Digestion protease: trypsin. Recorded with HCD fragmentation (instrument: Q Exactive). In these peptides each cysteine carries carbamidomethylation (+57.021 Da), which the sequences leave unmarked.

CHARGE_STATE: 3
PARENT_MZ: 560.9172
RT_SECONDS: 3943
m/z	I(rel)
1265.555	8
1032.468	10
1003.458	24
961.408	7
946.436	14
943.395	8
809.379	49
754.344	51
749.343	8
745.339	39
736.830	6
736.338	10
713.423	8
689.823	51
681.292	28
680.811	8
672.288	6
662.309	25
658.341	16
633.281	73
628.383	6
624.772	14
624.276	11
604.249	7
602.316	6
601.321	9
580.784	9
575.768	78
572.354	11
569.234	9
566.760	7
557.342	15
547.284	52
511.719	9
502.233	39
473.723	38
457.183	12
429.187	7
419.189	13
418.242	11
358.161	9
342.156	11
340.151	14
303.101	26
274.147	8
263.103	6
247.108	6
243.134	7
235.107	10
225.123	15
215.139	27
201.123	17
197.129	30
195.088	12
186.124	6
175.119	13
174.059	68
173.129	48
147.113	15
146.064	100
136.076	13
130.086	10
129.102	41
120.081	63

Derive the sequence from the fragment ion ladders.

With m/z 560.9172 and charge 3+, the precursor has a neutral mass of 1679.730 Da.

Reading the y ions from the C-terminus, with water plus a proton (19.018) as the start:
y1 147.113: +128.095 = K
y3 418.242: +271.129 = possibly D + R (order not shown)
y4 547.284: +129.042 = E
y5 662.309: +115.025 = D
y6 809.379: +147.070 = F
y7 946.436: +137.057 = H
y8 1003.458: +57.022 = G
y10 1265.555: +262.097 = possibly D + F, or M + M (order not shown)
Spacing between the final y ion and MH+: 415.18 = a gap, left open

b fragments, read from the N-terminus, starting with one proton (1.007):
b1 174.059: +173.052 = M with the terminal +42.01
b2 303.101: +129.042 = E

Joining the ladders at b 303.101 and y 1265.555: 113.09 = L/I

What the steps support is (ac)-MEL(262.097 Da)GHFDE(271.129 Da)K; they leave the rest open. Mass does not tell L from I, so L stands for either.

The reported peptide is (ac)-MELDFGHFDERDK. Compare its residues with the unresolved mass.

The gap of 262.097 is DF, calculated 262.095.
The gap of 271.129 is RD, calculated 271.128.
Total: 1679.725 Da calculated, 1679.730 Da from the precursor.

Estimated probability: 0.99
Annotated peaks: y1 147.113, y3 418.242, y4 547.284, y4²⁺ 274.147, y5 662.309, y6 809.379, y7 946.436, y7²⁺ 473.723, y8 1003.458, y8²⁺ 502.233, y9²⁺ 575.768, y10 1265.555, y10²⁺ 633.281, y11²⁺ 689.823, y12²⁺ 754.344, b1 174.059, b2 303.101, y1-H2O 129.102, y1-NH3 130.086, y9-H2O²⁺ 566.760, y10-H2O²⁺ 624.276, y10-NH3²⁺ 624.772, y12-H2O²⁺ 745.339, a1 146.064, int. GH 195.088, int. EL-CO 215.139, int. EL-H2O 225.123, int. DF-CO 235.107, int. EL 243.134, int. DF 263.103, int. ELD-H2O 340.151, int. FGH 342.156, int. ELD 358.161, int. DFGH 457.183, immonium F 120.081